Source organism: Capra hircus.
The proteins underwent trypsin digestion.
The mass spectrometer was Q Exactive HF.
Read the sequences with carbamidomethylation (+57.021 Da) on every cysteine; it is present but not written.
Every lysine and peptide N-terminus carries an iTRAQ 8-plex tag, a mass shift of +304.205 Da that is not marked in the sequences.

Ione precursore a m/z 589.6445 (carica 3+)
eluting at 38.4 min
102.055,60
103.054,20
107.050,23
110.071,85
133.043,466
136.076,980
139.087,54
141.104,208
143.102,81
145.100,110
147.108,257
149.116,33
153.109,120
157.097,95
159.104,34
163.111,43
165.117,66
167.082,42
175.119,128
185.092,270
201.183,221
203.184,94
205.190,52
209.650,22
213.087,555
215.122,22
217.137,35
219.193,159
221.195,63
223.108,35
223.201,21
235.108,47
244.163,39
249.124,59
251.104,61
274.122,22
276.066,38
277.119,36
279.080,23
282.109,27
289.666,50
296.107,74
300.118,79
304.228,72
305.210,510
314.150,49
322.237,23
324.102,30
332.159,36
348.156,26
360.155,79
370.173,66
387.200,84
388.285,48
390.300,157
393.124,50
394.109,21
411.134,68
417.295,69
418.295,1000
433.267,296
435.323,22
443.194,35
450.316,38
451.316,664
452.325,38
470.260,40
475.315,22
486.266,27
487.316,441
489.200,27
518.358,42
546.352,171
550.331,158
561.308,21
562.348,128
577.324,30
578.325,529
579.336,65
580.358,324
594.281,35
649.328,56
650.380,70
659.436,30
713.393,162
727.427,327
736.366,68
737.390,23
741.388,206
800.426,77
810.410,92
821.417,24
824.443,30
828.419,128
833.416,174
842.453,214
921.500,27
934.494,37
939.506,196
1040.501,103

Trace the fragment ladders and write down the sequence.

Precursor neutral mass is 1765.912 Da (m/z 589.6445, charge state 3+).

y ions in order from the C-terminus, measured from water plus a proton (19.018):
y1 451.316: +432.298 = K(+304.21)
y2 580.358: +129.042 = E
y3 727.427: +147.069 = F
y4 842.453: +115.026 = D
y5 939.506: +97.053 = P
From the final y ion to the full peptide (MH+): 827.41 = a gap of unknown composition

b-ion series, N-terminus onward, starting at 1.007 (a proton):
b1 418.295: +417.288 = L/I with the terminal +304.21
b2 578.325: +160.030 = C(+57.02)
b3 741.388: +163.063 = Y
b4 828.419: +87.031 = S
b6 1040.501: +212.082 = a gap, perhaps D + P
Step from the final b ion to the whole peptide (MH+ - H2O): 708.41 = a gap of unknown composition

Answer: the peptide is ICYSPDFEK, with calculated mass 1765.917 Da. Note that the steps do not separate L from I.

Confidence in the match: confident, 99%
Peak labels:
  451.316 y1
  580.358 y2
  727.427 y3
  842.453 y4
  939.506 y5
  470.260 y5²⁺
  418.295 b1
  578.325 b2
  741.388 b3
  828.419 b4
  1040.501 b6
  562.348 y2-H2O
  824.443 y4-H2O
  921.500 y5-H2O
  810.410 b4-H2O
  390.300 a1
  550.331 a2
  713.393 a3
  800.426 a4
  157.097 SP-CO internal
  167.082 SP-H2O internal
  185.092 SP internal
  213.087 PD internal
  223.108 YS-CO internal
  249.124 FE-CO internal
  251.104 YS internal
  277.119 FE internal
  282.109 SPD-H2O internal
  296.107 CY-CO internal
  300.118 SPD internal
  324.102 CY internal
  348.156 YSP internal
  360.155 PDF internal
  393.124 CYS-H2O internal
  411.134 CYS internal
  102.055 immonium E
  133.043 immonium C(cam)
  136.076 immonium Y
  305.210 intact tag
Likely co-fragmented peptide: QLICDPSYVPDR/3 at m/z 589.64, with y1 175.119, y3 387.200, y4 486.266, b2 546.352, y5 649.328, b3 659.436, y7 833.416, b5 934.494